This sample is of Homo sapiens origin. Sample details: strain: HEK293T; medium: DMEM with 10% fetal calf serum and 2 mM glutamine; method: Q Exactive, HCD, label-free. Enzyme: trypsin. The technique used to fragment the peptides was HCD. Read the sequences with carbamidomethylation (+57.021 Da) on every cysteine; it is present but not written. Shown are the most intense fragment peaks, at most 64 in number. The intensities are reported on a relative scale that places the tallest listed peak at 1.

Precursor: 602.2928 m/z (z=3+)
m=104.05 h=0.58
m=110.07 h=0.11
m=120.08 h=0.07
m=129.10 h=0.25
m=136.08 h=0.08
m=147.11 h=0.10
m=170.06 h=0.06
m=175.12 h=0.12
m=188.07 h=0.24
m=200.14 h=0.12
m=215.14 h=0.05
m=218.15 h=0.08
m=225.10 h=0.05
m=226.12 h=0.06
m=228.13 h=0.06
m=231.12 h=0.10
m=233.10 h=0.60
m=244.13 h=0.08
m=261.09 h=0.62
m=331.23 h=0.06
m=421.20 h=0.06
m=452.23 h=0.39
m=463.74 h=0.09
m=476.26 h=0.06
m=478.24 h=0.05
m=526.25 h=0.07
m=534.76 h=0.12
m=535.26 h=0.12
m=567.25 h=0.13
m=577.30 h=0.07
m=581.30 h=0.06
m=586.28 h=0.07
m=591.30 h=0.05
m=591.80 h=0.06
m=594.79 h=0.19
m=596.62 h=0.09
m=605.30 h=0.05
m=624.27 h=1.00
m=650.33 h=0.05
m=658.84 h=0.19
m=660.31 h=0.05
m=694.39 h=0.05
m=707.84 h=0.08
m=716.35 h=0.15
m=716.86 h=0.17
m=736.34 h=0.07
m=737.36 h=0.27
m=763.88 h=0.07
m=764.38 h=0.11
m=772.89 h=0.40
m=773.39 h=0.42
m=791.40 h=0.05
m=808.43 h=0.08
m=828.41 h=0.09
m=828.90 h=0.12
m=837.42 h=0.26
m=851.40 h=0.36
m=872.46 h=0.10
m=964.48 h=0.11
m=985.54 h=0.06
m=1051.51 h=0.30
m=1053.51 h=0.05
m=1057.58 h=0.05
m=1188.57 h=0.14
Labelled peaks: [(104.05, "M immonium"), (110.07, "H immonium"), (136.08, "Y immonium"), (175.12, "y1"), (200.14, "internal LN-CO"), (225.10, "internal HS"), (228.13, "internal LN"), (233.10, "a2"), (244.13, "internal DK"), (261.09, "b2"), (421.20, "b7++"), (452.23, "y3"), (526.25, "b9-NH3++"), (534.76, "b9++"), (535.26, "b9++ M+1"), (567.25, "y4"), (586.28, "y10-NH3++"), (591.30, "b10++"), (594.79, "y10++"), (596.62, "prec-NH3+++"), (624.27, "y5"), (650.33, "y11-NH3++"), (658.84, "y11++"), (707.84, "y12-NH3++"), (716.35, "y12++"), (716.86, "y12++ M+1"), (736.34, "b6-H2O"), (737.36, "y6"), (763.88, "y13-H2O++"), (764.38, "y13-NH3++"), (772.89, "y13++"), (773.39, "y13++ M+1"), (828.41, "y14-H2O++"), (828.90, "y14-NH3++"), (837.42, "y14++"), (851.40, "y7"), (964.48, "y8"), (1051.51, "y9"), (1188.57, "y10")]
Possible identities:
1) MEIDKHSLNIGDYNR (99%)
PTMs: none
Theoretical neutral mass: 1803.8574 Da
Precursor error: -0.4 ppm
Organism: Homo sapiens
Measured neutral mass: 1803.857 Da
Order taken from the database: Y13-N14